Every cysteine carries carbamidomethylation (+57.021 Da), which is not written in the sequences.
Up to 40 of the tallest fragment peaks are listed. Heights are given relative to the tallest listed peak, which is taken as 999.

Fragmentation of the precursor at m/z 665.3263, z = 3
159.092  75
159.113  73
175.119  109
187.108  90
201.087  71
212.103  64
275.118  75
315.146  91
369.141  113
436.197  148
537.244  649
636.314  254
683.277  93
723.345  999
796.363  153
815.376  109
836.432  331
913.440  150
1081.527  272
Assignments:
y1 +R: 175.119
y3 +TC: 436.197
y4 +T: 537.244
y5 +V: 636.314
y6 +S: 723.345
y7 +I: 836.432
y10 +SSA: 1081.527
b8: 913.440
b4-18: 369.141
b6-18: 683.277
b7-18: 796.363
int VS-28: 159.113
int VS: 187.108
int AE: 201.087
int WQ: 315.146
imm W: 159.092
Interpretation: EGAEWQLVSSAISVTTCR
P(correct): 0.90
Other contenders: none in contention
Chemical formula: C84H136N24O30S
Matched intensity: 94%
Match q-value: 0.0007
Protein: Titin (Ttn, A2ASS6)
Protein's organism: Mus musculus
Observed mass: 1992.957 Da
Order not fixed by the main ion series: E1-V8, S9-A11, T16-C17

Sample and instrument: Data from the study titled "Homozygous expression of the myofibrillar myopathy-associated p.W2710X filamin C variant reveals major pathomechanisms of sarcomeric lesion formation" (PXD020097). Sample source (organism): Mus musculus. Recorded for this sample: material: soleus muscle fiber sarcoplasm, laser-microdissected; extract: tryptic digest. Proteolysis was carried out with trypsin. For these measurements the instrument was Q Exactive.